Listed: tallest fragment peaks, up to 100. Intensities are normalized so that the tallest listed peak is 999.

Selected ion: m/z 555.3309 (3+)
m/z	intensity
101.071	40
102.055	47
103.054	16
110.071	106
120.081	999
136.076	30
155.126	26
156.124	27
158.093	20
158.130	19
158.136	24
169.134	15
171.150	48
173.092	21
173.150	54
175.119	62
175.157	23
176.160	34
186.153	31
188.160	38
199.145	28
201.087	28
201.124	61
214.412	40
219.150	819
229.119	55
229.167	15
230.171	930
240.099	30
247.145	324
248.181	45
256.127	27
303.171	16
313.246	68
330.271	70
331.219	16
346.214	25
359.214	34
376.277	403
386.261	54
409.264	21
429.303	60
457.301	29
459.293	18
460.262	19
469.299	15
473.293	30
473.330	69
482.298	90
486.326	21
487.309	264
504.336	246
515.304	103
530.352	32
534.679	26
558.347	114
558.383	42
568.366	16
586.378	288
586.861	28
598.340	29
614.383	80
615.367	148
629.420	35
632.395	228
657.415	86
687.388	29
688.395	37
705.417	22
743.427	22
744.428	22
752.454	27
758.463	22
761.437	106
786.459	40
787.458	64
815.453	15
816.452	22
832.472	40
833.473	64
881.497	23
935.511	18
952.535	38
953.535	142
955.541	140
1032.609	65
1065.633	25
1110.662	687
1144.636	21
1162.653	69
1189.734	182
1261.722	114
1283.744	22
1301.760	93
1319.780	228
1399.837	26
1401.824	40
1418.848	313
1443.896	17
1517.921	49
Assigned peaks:
120.081: imm. F
230.171: intact tag
219.150: a(2)
376.277: y(1)
247.145: b(2)
586.378: internal-VEK[TMT6plex]
487.309: y(2)-NH3
504.336: y(2)
632.395: y(3)
1189.734: y(6)
615.367: y(3)-NH3
558.347: internal-EK[TMT6plex]A
761.437: y(4)
1301.760: y(7)-NH3
657.415: internal-VEK[TMT6plex]A
614.383: y(3)-H2O
201.124: internal-VE-CO
429.303: internal-K[TMT6plex]A
229.119: internal-VE
171.150: internal-VV-CO
102.055: imm. E
832.472: y(5)
101.071: imm. Q
687.388: internal-EK[TMT6plex]AE
201.087: internal-AE
586.861: y(6)-NH3++
199.145: internal-VV
1399.837: y(8)-H2O
346.214: b(3)
743.427: y(4)-H2O
486.326: y(2)-H2O
173.092: internal-AE-CO
568.366: internal-VEK[TMT6plex]-H2O
815.453: y(5)-NH3
Call: FVVEK[TMT6plex]AEQQK[TMT6plex], secure
Modifications: a TMT 6/10/11-plex tag on K5 and a TMT 6/10/11-plex tag on K10 | Calculated mass: 1662.9711 Da | Mass error: -0.1 ppm | Explained intensity: 61% | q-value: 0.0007 | Taxon: Homo sapiens

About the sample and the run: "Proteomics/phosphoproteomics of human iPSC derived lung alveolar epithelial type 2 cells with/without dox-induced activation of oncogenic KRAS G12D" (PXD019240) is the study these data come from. Source species: Homo sapiens. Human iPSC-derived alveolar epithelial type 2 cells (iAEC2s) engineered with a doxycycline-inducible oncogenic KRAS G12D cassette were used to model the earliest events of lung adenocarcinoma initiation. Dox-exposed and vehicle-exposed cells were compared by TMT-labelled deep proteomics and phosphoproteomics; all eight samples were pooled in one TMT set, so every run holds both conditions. Sample details: strain: iPSC line with NKX2-1 GFP and SFTPC tdTomato reporters; material: iPSC-derived alveolar epithelial type 2 cells; genotype: doxycycline-inducible KRAS G12D in AAVS1; extract: whole proteome; tmt mix: doxycycline vs vehicle. Proteins were cut into peptides with trypsin. Data acquired on Q Exactive HF-X. The peak lists were processed by MaxQuant, which moves fragments of known charge to their 1+ m/z.